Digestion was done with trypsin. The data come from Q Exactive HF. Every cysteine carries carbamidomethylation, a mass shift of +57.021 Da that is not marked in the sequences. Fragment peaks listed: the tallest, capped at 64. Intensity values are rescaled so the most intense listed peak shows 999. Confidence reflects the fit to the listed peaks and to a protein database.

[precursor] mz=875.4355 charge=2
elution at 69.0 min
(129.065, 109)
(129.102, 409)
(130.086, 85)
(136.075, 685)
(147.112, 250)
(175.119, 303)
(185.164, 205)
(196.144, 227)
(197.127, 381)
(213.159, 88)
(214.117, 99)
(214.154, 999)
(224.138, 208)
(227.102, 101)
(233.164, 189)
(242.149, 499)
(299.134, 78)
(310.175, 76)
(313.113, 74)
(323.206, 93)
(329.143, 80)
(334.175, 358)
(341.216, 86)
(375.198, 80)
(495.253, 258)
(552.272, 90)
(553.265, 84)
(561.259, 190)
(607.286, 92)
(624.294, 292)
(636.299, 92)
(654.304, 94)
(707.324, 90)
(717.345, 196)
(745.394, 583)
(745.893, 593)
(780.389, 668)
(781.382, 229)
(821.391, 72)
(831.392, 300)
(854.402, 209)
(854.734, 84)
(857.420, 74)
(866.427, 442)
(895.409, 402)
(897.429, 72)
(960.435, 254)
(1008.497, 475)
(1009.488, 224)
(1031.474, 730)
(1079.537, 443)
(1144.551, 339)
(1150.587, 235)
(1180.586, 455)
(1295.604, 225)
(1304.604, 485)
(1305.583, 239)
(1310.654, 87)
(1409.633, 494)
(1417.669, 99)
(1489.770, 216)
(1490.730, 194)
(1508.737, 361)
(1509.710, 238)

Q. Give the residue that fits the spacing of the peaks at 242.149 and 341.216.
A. For a gap of 99.067, the match is valine (V), with residue mass 99.068.

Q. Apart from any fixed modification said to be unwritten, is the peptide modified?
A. Nope.

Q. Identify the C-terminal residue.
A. That is lysine (K).

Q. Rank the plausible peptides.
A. QIVNDTALDGVENSFK
Posterior probability: 99%

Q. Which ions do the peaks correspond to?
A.
- 147.11: y1 +K
- 495.25: y4 +NSF
- 624.29: y5 +E
- 780.39: y7 +GV
- 895.41: y8 +D
- 1008.50: y9 +L
- 1079.54: y10 +A
- 1180.59: y11 +T
- 1295.60: y12 +D
- 1409.63: y13 +N
- 1508.74: y14 +V
- 242.15: b2 +QI
- 341.22: b3 +V
- 129.10: y1-H2O
- 130.09: y1-NH3
- 224.14: b2-H2O
- 323.21: b3-H2O
- 552.27: b5-H2O
- 553.27: b5-NH3
- 654.30: b6-NH3
- 1009.49: b10-H2O
- 214.15: a2
- 866.43: prec-H2O++
- 185.16: internal-IV-CO
- 213.16: internal-IV
- 214.12: internal-VN
- 329.14: internal-VND

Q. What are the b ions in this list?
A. b2 and b3.

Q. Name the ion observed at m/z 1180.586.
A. The ion observed at m/z 1180.586 is y11. It represents the last 11 residues (TALDGVENSFK), charge 1+.